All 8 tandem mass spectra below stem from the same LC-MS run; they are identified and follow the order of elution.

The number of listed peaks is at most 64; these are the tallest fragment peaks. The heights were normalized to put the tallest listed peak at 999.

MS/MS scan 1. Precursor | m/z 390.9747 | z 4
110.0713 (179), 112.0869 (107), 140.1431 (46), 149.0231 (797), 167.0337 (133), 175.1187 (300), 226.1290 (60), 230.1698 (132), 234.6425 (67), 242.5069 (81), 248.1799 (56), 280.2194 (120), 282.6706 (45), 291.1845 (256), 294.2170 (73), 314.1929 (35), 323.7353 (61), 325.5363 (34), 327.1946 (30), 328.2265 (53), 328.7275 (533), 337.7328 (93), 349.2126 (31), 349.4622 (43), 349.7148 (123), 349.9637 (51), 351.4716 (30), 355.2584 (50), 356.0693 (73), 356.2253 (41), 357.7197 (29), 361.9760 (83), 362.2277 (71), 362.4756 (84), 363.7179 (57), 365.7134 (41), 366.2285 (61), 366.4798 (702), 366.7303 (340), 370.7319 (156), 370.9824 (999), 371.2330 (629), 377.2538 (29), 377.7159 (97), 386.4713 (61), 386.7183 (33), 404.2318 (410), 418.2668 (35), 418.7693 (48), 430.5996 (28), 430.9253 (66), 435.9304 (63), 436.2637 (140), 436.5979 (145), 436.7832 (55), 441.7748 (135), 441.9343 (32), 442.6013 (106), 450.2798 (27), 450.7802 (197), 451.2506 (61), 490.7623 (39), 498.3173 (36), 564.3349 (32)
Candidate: [TMT6plex]-K[TMT6plex]S[Phospho]PEIHRR
Estimated confidence: high, 99%
Neutral mass: 1559.870 Da
Assignments: 110.0713 = imm H | 112.0869 = imm R-17 | 175.1187 = y1 | 226.1290 = y3-17(2+) | 230.1698 = tag ion | 234.6425 = y3(2+) | 282.6706 = y4-17(2+) | 291.1845 = y4(2+) | 294.2170 = b1(2+) | 314.1929 = y2-17 | 328.7275 = b2-98(2+) | 366.4798 = precursor-98(4+) | 366.7303 = precursor-98(4+)+i | 377.2538 = b3-98(2+) | 377.7159 = b2(2+) | 386.4713 = precursor-18(4+) | 386.7183 = precursor-17(4+) | 404.2318 = y6(2+) | 441.7748 = b4-98(2+) | 451.2506 = y3-17 | 490.7623 = b4(2+) | 498.3173 = b5-98(2+) | 564.3349 = y4-17

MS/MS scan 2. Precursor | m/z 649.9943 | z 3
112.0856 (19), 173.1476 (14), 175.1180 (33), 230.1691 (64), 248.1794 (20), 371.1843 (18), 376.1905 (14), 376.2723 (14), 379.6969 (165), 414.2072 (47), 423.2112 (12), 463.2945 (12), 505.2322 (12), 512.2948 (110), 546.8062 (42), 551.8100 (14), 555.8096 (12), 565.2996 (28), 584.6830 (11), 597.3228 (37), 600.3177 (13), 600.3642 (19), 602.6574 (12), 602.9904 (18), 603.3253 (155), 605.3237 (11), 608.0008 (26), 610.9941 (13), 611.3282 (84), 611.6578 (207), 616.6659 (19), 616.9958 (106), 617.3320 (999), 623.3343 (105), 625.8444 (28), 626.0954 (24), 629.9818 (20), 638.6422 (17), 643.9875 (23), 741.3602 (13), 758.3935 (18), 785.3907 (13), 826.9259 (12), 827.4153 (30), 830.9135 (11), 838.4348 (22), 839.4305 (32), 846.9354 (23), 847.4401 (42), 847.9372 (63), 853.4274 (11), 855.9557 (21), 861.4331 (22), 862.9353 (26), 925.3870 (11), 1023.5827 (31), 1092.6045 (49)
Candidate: [TMT6plex]-SAYK[TMT6plex]DS[Phospho]PRESNR
Estimated confidence: fairly high, 90%
From protein: U2 snRNP-associated SURP motif-containing protein (u2surp, E9QCG7)
Neutral mass: 1946.961 Da
Assignments: 112.0856 = imm R-17 | 175.1180 = y1 | 230.1691 = tag ion | 371.1843 = y6-17(2+) | 376.1905 = y3 | 379.6969 = y6(2+) | 414.2072 = y7-98(2+) | 505.2322 = y4 | 512.2948 = b5(2+) | 546.8062 = b6-98(2+) | 617.3320 = precursor-98(3+) | 643.9875 = precursor-18(3+) | 741.3602 = y6-17 | 758.3935 = y6 | 827.4153 = y7-98 | 838.4348 = b11-98(2+) | 925.3870 = y7 | 1023.5827 = b5 | 1092.6045 = b6-98

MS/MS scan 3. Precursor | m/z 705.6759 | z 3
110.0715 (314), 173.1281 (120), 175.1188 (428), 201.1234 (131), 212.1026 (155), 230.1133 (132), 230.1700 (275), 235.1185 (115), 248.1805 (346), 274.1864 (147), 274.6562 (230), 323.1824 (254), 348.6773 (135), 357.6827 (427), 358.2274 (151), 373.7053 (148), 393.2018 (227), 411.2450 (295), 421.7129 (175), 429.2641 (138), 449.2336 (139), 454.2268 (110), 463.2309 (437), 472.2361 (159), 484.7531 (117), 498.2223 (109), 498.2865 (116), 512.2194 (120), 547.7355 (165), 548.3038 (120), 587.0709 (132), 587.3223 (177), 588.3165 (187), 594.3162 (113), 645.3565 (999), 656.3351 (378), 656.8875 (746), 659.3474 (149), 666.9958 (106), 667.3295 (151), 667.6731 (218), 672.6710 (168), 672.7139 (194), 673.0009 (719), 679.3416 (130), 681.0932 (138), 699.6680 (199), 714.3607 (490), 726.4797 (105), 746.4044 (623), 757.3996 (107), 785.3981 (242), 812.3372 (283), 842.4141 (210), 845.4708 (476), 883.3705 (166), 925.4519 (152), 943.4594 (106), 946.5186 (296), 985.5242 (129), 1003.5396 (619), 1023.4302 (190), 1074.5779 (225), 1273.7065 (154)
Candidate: [TMT6plex]-QAS[Phospho]TDAGTAGTVTPHHVR
Estimated confidence: fairly high, 85%
Competing matches: [TMT6plex]-QAST[Phospho]DAGTAGTVTPHHVR [very low, 10%]
The fragments leave the site open.
From protein: Transcriptional coactivator YAP1 (yap1, Q1L8J7)
Neutral mass: 2114.006 Da
Assignments (best match): 110.0715 = imm H | 173.1281 = internal TV-28 | 175.1188 = y1 | 201.1234 = internal TV | 212.1026 = internal AGT-18 | 230.1133 = internal AGT | 230.1700 = tag ion | 235.1185 = internal PH | 274.1864 = y2 | 274.6562 = y4(2+) | 323.1824 = y5(2+) | 358.2274 = b1 | 373.7053 = y6(2+) | 411.2450 = y3 | 429.2641 = b2 | 498.2865 = b3-98 | 548.3038 = y4 | 588.3165 = y11(2+) | 645.3565 = y5 | 699.6680 = precursor-18(3+) | 714.3607 = b5-98 | 746.4044 = y6 | 785.3981 = b6-98 | 812.3372 = b5 | 842.4141 = b7-98 | 845.4708 = y7 | 883.3705 = b6 | 943.4594 = b8-98 | 946.5186 = y8 | 985.5242 = y9-18 | 1003.5396 = y9 | 1023.4302 = b8-18 | 1074.5779 = y10

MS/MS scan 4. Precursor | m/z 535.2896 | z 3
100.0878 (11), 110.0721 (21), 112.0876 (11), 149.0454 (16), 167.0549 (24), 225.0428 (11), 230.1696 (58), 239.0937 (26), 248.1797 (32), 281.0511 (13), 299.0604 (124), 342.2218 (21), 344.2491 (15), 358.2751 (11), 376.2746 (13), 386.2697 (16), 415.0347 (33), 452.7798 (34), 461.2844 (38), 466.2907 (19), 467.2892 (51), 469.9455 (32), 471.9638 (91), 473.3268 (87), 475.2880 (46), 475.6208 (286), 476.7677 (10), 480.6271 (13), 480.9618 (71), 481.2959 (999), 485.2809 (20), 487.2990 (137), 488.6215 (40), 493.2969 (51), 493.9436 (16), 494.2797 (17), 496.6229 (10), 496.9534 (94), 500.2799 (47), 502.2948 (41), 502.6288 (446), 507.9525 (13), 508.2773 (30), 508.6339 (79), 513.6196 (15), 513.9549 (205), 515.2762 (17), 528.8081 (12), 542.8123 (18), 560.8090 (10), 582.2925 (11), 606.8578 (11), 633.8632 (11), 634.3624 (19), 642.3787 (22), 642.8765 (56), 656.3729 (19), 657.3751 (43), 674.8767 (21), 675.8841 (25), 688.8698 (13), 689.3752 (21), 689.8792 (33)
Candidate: [TMT6plex]-RM[Oxidation]S[Phospho]FQRPK[TMT6plex]
Estimated confidence: high, 99%
From protein: Oxidation resistance protein 1 (oxr1a, A0A8M9PD70)
Neutral mass: 1602.847 Da
Assignments: 112.0876 = imm R-17 | 230.1696 = tag ion | 358.2751 = a1 | 376.2746 = y1 | 386.2697 = b1 | 452.7798 = y5(2+) | 473.3268 = y2 | 487.2990 = y6-98(2+) | 502.6288 = precursor-98(3+) | 513.9549 = precursor-64(3+) | 560.8090 = y7-98(2+)

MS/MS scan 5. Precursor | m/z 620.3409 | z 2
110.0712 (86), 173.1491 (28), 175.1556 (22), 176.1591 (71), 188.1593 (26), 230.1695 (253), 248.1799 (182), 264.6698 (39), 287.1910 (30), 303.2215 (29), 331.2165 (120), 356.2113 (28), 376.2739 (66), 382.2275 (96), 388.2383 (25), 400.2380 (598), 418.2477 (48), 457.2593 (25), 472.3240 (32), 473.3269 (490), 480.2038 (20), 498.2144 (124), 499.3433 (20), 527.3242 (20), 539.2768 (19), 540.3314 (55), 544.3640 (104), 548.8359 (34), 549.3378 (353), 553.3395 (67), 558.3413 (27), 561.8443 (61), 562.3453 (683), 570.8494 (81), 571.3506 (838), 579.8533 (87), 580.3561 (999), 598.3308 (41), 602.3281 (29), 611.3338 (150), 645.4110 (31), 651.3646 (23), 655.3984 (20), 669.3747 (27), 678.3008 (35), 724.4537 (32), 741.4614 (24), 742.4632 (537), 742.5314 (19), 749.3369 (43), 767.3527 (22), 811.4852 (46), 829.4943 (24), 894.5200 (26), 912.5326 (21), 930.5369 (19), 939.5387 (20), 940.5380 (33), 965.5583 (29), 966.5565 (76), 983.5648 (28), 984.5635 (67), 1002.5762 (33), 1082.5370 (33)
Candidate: [TMT6plex]-TS[Phospho]PTAPK[TMT6plex]
Estimated confidence: high, 99%
Neutral mass: 1238.667 Da
Assignments: 230.1695 = tag ion | 303.2215 = a1 | 331.2165 = b1 | 376.2739 = y1 | 400.2380 = b2-98 | 473.3269 = y2 | 480.2038 = b2-18 | 498.2144 = b2 | 544.3640 = y3 | 571.3506 = precursor-98(2+) | 611.3338 = precursor-18(2+) | 645.4110 = y4 | 669.3747 = b5-98 | 678.3008 = b4-18 | 724.4537 = y5-18 | 742.4632 = y5 | 749.3369 = b5-18 | 767.3527 = b5 | 811.4852 = y6-98

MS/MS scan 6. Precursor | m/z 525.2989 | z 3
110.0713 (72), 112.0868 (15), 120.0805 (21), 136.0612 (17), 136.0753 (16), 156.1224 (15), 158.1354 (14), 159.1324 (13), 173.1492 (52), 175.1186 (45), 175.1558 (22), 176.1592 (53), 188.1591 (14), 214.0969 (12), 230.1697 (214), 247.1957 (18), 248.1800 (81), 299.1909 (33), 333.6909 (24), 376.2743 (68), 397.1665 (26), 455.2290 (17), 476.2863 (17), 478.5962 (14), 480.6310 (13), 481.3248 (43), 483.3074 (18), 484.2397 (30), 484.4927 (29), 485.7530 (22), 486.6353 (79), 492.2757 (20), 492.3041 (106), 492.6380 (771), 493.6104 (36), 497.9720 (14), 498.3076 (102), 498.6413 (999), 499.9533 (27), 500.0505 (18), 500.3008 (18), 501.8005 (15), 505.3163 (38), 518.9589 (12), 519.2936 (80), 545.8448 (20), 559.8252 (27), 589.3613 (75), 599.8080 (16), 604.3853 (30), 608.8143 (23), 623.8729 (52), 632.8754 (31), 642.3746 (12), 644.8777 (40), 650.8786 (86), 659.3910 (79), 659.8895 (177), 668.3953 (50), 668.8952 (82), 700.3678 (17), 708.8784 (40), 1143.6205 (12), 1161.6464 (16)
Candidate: [TMT6plex]-S[Phospho]SK[TMT6plex]EVEK[TMT6plex]
Estimated confidence: fairly high, 95%
From protein: ATP-binding cassette sub-family F member 1 (abcf1, Q6NV15)
Neutral mass: 1572.875 Da
Assignments: 230.1697 = tag ion | 376.2743 = y1 | 397.1665 = b1 | 485.7530 = b4(2+) | 492.6380 = precursor-98(3+) | 505.3163 = y2 | 519.2936 = precursor-18(3+) | 545.8448 = y5(2+) | 589.3613 = y6(2+) | 599.8080 = b6(2+) | 604.3853 = y3

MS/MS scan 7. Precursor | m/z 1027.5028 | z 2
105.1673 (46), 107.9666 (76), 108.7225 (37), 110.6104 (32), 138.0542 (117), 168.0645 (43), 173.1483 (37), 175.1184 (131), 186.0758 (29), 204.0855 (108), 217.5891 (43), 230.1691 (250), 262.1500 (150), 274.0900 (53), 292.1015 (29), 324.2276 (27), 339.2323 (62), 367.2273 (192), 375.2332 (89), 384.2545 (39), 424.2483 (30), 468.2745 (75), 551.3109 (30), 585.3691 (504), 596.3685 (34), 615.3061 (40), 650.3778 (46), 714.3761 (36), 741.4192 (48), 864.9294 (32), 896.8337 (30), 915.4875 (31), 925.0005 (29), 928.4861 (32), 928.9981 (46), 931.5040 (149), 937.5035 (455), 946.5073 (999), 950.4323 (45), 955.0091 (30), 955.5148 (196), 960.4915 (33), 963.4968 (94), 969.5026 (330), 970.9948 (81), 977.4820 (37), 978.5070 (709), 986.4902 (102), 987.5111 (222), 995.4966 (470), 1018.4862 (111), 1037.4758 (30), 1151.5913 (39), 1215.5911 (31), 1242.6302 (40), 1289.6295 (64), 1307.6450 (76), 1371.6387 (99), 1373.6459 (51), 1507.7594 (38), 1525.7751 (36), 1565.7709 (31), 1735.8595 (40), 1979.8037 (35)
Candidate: [TMT6plex]-HTM[Oxidation]VSQGTQSS[Phospho]PILSR
Estimated confidence: fairly high, 95%
From protein: Tensin-1 isoform X1 (tns1b, A0A8M9PT37)
Neutral mass: 2052.991 Da
Assignments: 175.1184 = y1 | 230.1691 = tag ion | 262.1500 = y2 | 324.2276 = internal PIL | 339.2323 = a1 | 367.2273 = b1 | 375.2332 = y3 | 468.2745 = b2 | 551.3109 = b3-64 | 585.3691 = y5 | 615.3061 = b3 | 650.3778 = b4-64 | 714.3761 = b4 | 741.4192 = y7-98 | 950.4323 = y8-17 | 978.5070 = precursor-98(2+) | 986.4902 = b7 | 995.4966 = precursor-64(2+) | 1018.4862 = precursor-18(2+) | 1151.5913 = b9-64 | 1215.5911 = b9 | 1242.6302 = y12-98 | 1371.6387 = b11-98

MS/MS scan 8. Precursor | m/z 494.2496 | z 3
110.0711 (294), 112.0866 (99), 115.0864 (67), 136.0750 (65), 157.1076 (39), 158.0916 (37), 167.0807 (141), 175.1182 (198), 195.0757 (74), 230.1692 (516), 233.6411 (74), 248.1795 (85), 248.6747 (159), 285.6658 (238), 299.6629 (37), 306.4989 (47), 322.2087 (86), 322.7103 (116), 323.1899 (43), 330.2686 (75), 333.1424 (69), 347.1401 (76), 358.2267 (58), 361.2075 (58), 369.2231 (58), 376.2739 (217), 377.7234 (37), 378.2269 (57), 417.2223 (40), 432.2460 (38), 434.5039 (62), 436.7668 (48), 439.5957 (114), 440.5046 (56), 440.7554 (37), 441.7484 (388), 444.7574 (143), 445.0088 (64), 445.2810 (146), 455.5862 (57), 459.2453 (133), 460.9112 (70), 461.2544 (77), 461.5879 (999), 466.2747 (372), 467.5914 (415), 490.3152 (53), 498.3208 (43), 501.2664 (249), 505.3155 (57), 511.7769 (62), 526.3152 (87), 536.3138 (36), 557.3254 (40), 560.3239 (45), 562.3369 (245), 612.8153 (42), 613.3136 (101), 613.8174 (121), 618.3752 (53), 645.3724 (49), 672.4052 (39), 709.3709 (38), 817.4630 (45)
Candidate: [TMT6plex]-MAS[Phospho]PYRPPPR
Estimated confidence: high, 99%
From protein: Tight junction protein 3 (tjp3, A0A8M2BHQ8)
Neutral mass: 1479.727 Da
Assignments: 112.0866 = imm R-17 | 136.0750 = imm Y | 157.1076 = y1-18 | 158.0916 = y1-17 | 175.1182 = y1 | 230.1692 = tag ion | 233.6411 = y4(2+) | 361.2075 = b1 | 369.2231 = y3 | 417.2223 = internal PYR | 432.2460 = b2 | 441.7484 = y7(2+) | 459.2453 = b6-98(2+) | 461.5879 = precursor-98(3+) | 466.2747 = y4 | 501.2664 = b3-98 | 511.7769 = y9-98(2+)

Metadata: Source organism: Danio rerio. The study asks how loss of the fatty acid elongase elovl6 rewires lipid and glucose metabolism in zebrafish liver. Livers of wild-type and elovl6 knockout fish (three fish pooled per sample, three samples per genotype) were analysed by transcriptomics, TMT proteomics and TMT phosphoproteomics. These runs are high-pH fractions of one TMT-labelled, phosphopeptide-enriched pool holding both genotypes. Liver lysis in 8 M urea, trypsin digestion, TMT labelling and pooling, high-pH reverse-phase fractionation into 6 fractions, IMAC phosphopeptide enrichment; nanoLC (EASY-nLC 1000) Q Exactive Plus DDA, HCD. Sample conditions: material: liver; extract: IMAC phosphopeptide enrichment; tmt mix: wild type and elovl6 knockout livers. Peptides were produced with trypsin as the protease. The spectra come from Q Exactive Plus, and fragmentation was by HCD.